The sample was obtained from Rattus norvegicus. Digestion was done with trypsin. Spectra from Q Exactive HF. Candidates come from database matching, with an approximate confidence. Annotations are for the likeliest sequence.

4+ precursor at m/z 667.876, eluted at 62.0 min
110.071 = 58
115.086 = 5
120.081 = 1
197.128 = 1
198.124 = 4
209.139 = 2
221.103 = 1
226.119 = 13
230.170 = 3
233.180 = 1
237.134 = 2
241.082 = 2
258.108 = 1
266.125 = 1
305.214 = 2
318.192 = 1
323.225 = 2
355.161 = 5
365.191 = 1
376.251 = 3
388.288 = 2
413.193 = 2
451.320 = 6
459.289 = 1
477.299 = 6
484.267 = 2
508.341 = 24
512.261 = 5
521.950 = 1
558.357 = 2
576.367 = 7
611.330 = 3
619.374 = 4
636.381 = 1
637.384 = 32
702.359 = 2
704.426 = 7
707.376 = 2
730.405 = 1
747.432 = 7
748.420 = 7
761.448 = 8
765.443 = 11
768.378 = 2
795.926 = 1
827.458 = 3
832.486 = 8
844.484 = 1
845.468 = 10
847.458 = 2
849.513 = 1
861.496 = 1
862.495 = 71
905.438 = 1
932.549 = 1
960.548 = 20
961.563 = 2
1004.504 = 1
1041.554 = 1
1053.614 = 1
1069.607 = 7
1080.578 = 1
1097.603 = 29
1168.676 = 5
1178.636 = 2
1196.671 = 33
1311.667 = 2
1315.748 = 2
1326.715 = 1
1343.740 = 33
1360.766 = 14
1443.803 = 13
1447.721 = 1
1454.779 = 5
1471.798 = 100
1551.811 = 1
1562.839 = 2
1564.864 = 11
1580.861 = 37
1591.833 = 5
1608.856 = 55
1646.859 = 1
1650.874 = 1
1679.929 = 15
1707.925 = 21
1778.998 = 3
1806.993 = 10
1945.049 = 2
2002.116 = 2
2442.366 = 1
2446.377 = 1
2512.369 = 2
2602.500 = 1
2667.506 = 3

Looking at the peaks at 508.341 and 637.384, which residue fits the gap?
Difference 129.043, in line with glutamate (E) (residue mass 129.043).

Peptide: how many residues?
It has 19 residues.

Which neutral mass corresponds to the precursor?
Evaluating 4 × (m/z − 1.00728) gives 2667.475 Da.

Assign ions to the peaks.
mz,ion
451.320,y1+
508.341,y2+
637.384,y3+
765.443,y4+
862.495,y5+
961.563,y6+
376.251,b1+
477.299,b2+
576.367,b3+
704.426,b4+
761.448,b5+
832.486,b6+
960.548,b7+
1097.603,b8+
1196.671,b9+
1343.740,b10+
1471.798,b11+
1608.856,b12+
1707.925,b13+
1806.993,b14+
619.374,y3-H2O+
747.432,y4-H2O+
748.420,y4-NH3+
844.484,y5-H2O+
845.468,y5-NH3+
459.289,b2-H2O+
558.357,b3-H2O+
1080.578,b8-NH3+
1326.715,b10-NH3+
1454.779,b11-NH3+
1591.833,b12-NH3+
795.926,b12-H2O++
932.549,a7+
1069.607,a8+
1168.676,a9+
1315.748,a10+
1443.803,a11+
1580.861,a12+
1679.929,a13+
1778.998,a14+
197.128,VP internal
198.124,PQ-CO internal
209.139,HV-CO internal
226.119,PQ internal
237.134,HV internal
258.108,QE internal
266.125,QH internal
355.161,PQE internal
365.191,QHV internal
413.193,FQH internal
512.261,QHVF internal
110.071,imm. H
120.081,imm. F
305.214,whole tag

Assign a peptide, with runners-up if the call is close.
{"[TMTpro]-ATVQGAQHVFQHVVPQEGK[TMTpro]": 0.99}

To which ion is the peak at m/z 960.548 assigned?
Ion: b7+. m/z: 960.548. Corresponds to the first 7 residues (ATVQGAQ), charge 1+.

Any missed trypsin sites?
None were missed.

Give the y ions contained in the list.
y1, y2, y3, y4, y5 and y6.